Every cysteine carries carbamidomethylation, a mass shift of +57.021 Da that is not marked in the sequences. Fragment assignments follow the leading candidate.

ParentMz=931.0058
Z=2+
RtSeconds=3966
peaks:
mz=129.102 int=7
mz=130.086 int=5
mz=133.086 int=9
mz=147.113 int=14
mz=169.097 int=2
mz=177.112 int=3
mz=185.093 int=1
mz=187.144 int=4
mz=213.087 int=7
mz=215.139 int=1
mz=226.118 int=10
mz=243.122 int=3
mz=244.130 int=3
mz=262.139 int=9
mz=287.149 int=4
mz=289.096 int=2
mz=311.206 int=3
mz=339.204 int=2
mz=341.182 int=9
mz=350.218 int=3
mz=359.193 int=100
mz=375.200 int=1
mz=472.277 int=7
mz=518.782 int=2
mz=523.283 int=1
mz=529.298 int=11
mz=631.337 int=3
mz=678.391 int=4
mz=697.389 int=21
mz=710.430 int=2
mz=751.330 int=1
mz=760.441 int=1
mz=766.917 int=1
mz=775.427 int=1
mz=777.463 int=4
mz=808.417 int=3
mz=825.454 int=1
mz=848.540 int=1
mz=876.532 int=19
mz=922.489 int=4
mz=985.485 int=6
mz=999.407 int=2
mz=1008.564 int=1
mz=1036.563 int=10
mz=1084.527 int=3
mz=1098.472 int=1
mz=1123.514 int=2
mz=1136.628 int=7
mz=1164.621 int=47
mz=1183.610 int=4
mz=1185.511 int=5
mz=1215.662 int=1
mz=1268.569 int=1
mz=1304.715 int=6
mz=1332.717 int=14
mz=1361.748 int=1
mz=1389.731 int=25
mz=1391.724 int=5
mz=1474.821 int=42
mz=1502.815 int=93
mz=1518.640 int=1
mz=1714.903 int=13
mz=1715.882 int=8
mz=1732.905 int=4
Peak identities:
y1	147.11
y2	262.14
y3	359.19
y4	472.28
y5	529.30
y7	697.39
y8	825.45
y9	985.49
y11	1183.61
y14(2+)	775.43
b6	678.39
b7	777.46
b8	876.53
b9	1036.56
b9(2+)	518.78
b10	1164.62
b11(2+)	631.34
b12	1332.72
b13	1389.73
b14	1502.82
b16	1714.90
y1-H2O	129.10
y1-NH3	130.09
y2-H2O	244.13
y3-H2O	341.18
y8-NH3	808.42
y14-NH3(2+)	766.92
b7-NH3	760.44
a8	848.54
a9	1008.56
a10	1136.63
a12	1304.72
a14	1474.82
precursor-NH3(2+)	922.49
internal PA	169.10
internal PD-CO	185.09
internal PD	213.09
internal QP	226.12
internal CQ	289.10
internal PAGL	339.20
First choice: [-17.0265]-QSLPLRVVCQPAGLPDK (prob. 99%)
PTMs: cyclisation to pyroglutamate on the N-terminus | Chemical formula: C82H137N23O24S | Monoisotopic mass: 1859.9928 Da | Explained intensity: 88% | Protein: Ubiquitin carboxyl-terminal hydrolase 34 (USP34, Q70CQ2) | Residues: 1207-1223 | Species: Homo sapiens | Observed mass: 1859.997 Da | Order taken from the database: Q1-L3, P4-R6

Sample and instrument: Derived from Homo sapiens. Recorded for this sample: strain: U2OS; treatment: untreated; time: 0 h; extract: His10-SUMO-2 conjugate purification (denaturing). Digestion of the proteins employed trypsin. MS/MS fragmentation: HCD.